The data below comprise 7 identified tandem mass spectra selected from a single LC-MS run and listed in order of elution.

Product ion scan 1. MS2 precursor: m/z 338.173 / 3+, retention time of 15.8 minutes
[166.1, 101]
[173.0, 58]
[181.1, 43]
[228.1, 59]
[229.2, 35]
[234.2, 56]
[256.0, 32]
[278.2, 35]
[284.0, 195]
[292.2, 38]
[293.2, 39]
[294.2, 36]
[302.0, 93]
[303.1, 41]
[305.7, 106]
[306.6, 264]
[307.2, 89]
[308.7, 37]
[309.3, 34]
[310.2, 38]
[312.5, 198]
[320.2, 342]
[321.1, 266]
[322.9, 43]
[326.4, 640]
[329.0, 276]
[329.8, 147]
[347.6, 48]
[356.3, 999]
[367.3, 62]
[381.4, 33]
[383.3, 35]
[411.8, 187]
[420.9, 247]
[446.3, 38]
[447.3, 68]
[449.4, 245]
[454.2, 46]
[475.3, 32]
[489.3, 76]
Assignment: DGEVHQISK (near certain)
Mods: none
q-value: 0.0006
Neutral mass: 1011.497 Da
Peak annotations:
b2+: 173.0
y2+: 234.2
b3-H2O+: 284.0
b3+: 302.0
y5++: 306.6
y6++: 356.3
y7++: 420.9
y8++: 449.4
y4+: 475.3

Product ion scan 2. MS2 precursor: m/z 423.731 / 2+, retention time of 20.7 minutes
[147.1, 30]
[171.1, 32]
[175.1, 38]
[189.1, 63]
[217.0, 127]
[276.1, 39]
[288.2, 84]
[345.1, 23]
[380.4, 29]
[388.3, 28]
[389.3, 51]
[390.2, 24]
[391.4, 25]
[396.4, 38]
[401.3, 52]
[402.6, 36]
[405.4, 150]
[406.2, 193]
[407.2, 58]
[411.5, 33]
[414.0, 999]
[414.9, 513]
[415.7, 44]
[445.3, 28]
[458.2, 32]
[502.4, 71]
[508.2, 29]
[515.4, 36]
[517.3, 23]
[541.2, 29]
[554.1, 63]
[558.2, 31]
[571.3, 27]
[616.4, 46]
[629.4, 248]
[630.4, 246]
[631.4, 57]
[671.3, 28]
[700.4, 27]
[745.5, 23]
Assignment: TDQIIEK (near certain)
Mods: none
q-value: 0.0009
Neutral mass: 845.447 Da
Peak annotations:
y1+: 147.1
a2+: 189.1
b2+: 217.0
y2+: 276.1
b3+: 345.1
y3+: 389.3
b4+: 458.2
y4+: 502.4
b5+: 571.3
y5+: 630.4
y5+ isotope: 631.4
b6+: 700.4
y6+: 745.5

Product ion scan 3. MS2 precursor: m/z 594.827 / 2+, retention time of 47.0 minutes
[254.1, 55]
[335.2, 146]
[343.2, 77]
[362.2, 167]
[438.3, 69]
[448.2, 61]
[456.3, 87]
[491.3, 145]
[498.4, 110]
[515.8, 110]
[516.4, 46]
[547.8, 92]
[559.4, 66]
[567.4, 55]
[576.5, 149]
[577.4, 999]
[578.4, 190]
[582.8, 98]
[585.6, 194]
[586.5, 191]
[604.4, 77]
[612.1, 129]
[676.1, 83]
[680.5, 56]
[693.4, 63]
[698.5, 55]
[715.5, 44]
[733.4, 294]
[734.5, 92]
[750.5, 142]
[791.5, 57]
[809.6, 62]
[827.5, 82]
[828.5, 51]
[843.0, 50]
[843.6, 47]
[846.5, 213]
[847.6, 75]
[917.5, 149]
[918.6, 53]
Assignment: ASIAIELESQK (near certain)
Mods: none
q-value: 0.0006
Neutral mass: 1187.639 Da
Peak annotations:
b3-H2O+: 254.1
b4+: 343.2
y3+: 362.2
b5-H2O+: 438.3
b5+: 456.3
y4+: 491.3
y9++: 515.8
y10++: 559.4
b6-H2O+: 567.4
y5+: 604.4
b7-H2O+: 680.5
b7+: 698.5
y6-H2O+: 715.5
y6+: 733.4
y6+ isotope: 734.5
b8-H2O+: 809.6
b8+: 827.5
y7+: 846.5
y7+ isotope: 847.6
y8+: 917.5
y8+ isotope: 918.6

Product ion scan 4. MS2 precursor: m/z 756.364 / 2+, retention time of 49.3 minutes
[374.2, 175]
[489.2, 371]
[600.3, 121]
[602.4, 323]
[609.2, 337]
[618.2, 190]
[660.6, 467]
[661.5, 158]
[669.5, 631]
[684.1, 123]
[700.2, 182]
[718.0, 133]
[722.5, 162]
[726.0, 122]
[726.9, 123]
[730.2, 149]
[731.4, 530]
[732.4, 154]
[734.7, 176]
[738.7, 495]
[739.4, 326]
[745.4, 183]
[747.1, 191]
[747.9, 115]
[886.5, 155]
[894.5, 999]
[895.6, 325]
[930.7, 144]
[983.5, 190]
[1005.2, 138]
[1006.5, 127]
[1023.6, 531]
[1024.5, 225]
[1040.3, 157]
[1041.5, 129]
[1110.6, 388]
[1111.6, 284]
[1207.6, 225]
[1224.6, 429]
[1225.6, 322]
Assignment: SSINSEYELDNLK (near certain)
Mods: none
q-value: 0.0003
Neutral mass: 1510.713 Da
Peak annotations:
y3+ or a4+: 374.2
y4+ or b5+: 489.2
b6-H2O+: 600.3
y5+: 602.4
b6+: 618.2
y11++: 669.5
y6+: 731.4
y6+ isotope: 732.4
y7+: 894.5
y7+ isotope: 895.6
b9-NH3+ or y8-NH3+: 1006.5
y8+: 1023.6
y8+ isotope: 1024.5
y9+: 1110.6
y9+ isotope: 1111.6
y10-NH3+: 1207.6
y10+: 1224.6
y10+ isotope: 1225.6

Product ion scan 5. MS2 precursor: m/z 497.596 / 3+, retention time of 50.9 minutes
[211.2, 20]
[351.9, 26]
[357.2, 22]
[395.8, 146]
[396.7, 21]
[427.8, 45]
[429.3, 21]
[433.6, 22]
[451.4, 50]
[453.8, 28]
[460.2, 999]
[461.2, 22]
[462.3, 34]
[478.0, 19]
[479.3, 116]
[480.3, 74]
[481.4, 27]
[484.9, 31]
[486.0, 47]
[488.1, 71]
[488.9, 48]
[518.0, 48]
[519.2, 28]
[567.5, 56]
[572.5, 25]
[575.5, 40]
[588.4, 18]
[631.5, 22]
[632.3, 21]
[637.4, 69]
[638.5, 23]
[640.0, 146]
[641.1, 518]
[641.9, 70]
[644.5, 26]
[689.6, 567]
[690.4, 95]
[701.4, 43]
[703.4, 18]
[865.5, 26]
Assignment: LPFVDESKDAIEK (near certain)
Mods: none
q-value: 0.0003
Neutral mass: 1489.766 Da
Peak annotations:
b2+: 211.2
y7++: 395.8
y4+ or y8++: 460.2
y9++: 518.0
y10++: 567.5
b5+: 572.5
y5+: 575.5
y11++: 641.1
y12++: 689.6
b6+: 701.4
y6+: 703.4

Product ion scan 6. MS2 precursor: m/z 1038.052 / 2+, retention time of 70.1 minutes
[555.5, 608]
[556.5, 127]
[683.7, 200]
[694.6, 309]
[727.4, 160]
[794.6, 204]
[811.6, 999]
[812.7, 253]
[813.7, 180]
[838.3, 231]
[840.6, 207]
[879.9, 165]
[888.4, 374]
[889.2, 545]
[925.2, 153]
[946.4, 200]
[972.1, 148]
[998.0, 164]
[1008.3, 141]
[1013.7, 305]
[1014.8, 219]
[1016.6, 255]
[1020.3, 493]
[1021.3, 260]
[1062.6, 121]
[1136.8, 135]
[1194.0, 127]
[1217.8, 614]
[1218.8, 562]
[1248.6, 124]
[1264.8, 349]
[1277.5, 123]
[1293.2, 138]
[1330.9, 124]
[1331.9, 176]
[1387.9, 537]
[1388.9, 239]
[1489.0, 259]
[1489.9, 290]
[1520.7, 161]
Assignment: ALDTWTGLGFSDQKPGIIR (near certain)
Mods: none
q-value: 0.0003
Neutral mass: 2074.089 Da
Peak annotations:
y5+: 555.5
y5+ isotope: 556.5
y6+: 683.7
y13++: 694.6
b7-H2O+: 727.4
y7-NH3+: 794.6
y7+: 811.6
y7+ isotope: 812.7
y15++ or b16++: 838.3
b8-H2O+: 840.6
y16++: 888.4
y17++: 946.4
y9+: 1013.7
y9+ isotope: 1014.8
b10+: 1062.6
y11+: 1217.8
y11+ isotope: 1218.8
b12+: 1264.8
y12+: 1330.9
y13+: 1387.9
y13+ isotope: 1388.9
y14+: 1489.0
y14+ isotope: 1489.9

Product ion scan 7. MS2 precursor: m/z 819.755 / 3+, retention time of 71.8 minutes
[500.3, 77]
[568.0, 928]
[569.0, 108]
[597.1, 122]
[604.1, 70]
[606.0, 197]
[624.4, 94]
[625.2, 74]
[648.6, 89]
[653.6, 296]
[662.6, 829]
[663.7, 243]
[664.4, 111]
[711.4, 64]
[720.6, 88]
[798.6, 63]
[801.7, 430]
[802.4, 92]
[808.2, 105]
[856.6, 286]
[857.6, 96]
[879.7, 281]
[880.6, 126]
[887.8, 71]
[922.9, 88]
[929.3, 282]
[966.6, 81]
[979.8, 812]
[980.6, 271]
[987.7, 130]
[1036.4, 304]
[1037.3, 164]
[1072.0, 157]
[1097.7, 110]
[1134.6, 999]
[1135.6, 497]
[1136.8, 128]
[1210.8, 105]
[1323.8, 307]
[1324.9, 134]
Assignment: GEEAITVRPGSLLPAEDFDEIAK (near certain)
Mods: none
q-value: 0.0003
Neutral mass: 2456.243 Da
Peak annotations:
b5+: 500.3
y10++: 568.0
b12-H2O++: 597.1
b12++: 606.0
y11++: 624.4
b13-H2O++ or y18+++: 653.6
b13++: 662.6
y15++: 801.7
b8+: 856.6
b8+ isotope: 857.6
y16++: 879.7
y17++: 929.3
y8+: 966.6
y18++: 979.8
y19++: 1036.4
y20++: 1072.0
b11+: 1097.7
y10+: 1134.6
y10+ isotope: 1135.6
b12+: 1210.8
b13+: 1323.8
b13+ isotope: 1324.9

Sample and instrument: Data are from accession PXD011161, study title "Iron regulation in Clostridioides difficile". The sample analysed here came from Clostridioides difficile 050-P50-2011. Cells lysed by sonication in urea/thiourea/CHAPS buffer, acetone precipitation, SDS-PAGE with lanes cut into 10 slices, in-gel trypsin digestion; nanoLC (self-packed C18, 80 min acetic acid/acetonitrile gradient) on an Orbitrap Elite. Experimental condition: material: cells (cytoplasmic proteome); genotype: wild type; treatment: low iron; dose: 0.2 µM iron; time: exponential growth phase; medium: Clostridium difficile minimal medium (CDMM). The proteins had been digested by trypsin. Fragmentation was carried out by CID, with LTQ Orbitrap Elite as the instrument. Fragments were measured at unit resolution, so match them within 0.5 m/z.